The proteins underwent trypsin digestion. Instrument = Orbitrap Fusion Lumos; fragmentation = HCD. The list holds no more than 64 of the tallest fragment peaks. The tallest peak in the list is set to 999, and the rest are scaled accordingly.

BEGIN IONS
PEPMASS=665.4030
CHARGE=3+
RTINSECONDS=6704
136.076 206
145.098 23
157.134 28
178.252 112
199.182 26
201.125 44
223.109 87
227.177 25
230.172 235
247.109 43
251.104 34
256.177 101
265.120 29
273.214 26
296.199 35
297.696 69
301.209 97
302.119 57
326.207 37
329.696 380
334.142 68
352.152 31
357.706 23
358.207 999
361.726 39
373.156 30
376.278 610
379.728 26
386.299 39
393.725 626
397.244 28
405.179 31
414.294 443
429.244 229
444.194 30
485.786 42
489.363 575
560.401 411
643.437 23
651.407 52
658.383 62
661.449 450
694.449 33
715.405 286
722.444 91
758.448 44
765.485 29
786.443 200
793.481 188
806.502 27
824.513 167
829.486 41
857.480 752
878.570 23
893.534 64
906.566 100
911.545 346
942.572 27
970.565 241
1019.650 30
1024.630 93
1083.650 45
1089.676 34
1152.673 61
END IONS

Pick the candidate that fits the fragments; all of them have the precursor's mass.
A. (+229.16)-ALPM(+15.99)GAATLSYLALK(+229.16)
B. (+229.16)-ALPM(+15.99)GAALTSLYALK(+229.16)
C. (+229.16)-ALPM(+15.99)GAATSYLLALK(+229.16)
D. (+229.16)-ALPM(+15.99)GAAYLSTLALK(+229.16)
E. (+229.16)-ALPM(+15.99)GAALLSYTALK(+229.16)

(+229.16)-ALPM(+15.99)GAALLSYTALK(+229.16), option E. Tally of matched b and y ions: 9 for A, 11 for B, 9 for C, 9 for D and 15 for E.

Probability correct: 0.99
What each peak is:
- imm(Y), 136.076
- int LL-CO, 199.182
- int LS, 201.125
- int SY-CO, 223.109
- int LL, 227.177
- tag ion, 230.172
- int YT-H2O, 247.109
- int SY, 251.104
- int YT, 265.120
- a1, 273.214
- b1, 301.209
- int PM(+15.99)G, 302.119
- int SYT-H2O, 334.142
- int SYT, 352.152
- int PM(+15.99)GA, 373.156
- y1, 376.278
- a2, 386.299
- b2, 414.294
- int PM(+15.99)GAA, 444.194
- y2, 489.363
- y3, 560.401
- y4-H2O, 643.437
- b5-CH4SO, 651.407
- b4, 658.383
- y4, 661.449
- b5, 715.405
- b6-CH4SO, 722.444
- a6, 758.448
- b6, 786.443
- b7-CH4SO, 793.481
- y5-H2O, 806.502
- y5, 824.513
- a7, 829.486
- b7, 857.480
- y6-H2O, 893.534
- b8-CH4SO, 906.566
- y6, 911.545
- a8, 942.572
- b8, 970.565
- b9-CH4SO, 1019.650
- y7, 1024.630
- b9, 1083.650
- b10-H2O, 1152.673